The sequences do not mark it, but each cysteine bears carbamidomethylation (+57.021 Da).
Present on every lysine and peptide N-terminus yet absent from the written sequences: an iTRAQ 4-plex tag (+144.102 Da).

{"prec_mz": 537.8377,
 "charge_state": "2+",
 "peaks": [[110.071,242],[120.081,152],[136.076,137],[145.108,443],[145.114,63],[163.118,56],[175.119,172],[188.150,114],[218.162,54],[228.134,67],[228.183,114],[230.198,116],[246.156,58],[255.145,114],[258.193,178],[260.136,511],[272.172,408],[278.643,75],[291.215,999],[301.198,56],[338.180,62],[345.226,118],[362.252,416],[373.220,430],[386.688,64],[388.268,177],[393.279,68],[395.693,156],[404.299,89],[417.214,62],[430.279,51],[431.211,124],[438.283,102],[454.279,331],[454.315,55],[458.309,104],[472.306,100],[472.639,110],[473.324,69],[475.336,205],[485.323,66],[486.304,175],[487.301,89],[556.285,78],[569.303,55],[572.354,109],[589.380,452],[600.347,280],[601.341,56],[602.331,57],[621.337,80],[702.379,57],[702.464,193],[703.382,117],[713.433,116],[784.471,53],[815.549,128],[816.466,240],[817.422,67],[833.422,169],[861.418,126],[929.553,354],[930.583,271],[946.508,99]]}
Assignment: DLINLAK, 0.90
Chemical formula: C43[13C]6H87N11[15N]2O13 | Calculated monoisotopic mass: 1073.6688 Da | Precursor mass error: -7.4 ppm | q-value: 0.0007 | Protein match: rRNA 2'-O-methyltransferase fibrillarin (Fbl, P35550) | Location: 205-211 | Species: Mus musculus | Precursor neutral mass: 1073.661 Da | Residues whose order the peaks leave open: none
Marked peaks: y1 (291.215), y2 (362.252), y3 (475.336), y4 (589.380), y5 (702.464), y6 (815.549), b1 (260.136), b2 (373.220), b3 (486.304), b4 (600.347), b5 (713.433), b6 (784.471), y4-NH3 (572.354), a2 (345.226), a3 (458.309), IN internal (228.134), tag ion (145.108)

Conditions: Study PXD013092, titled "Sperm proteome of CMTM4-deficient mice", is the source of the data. The sample was sourced from Mus musculus. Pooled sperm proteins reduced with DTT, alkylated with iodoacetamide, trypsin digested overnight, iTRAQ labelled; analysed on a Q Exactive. Sample conditions: material: sperm; itraq mix: Cmtm4 knockout and wild type. Digested with trypsin. Instrument = Q Exactive.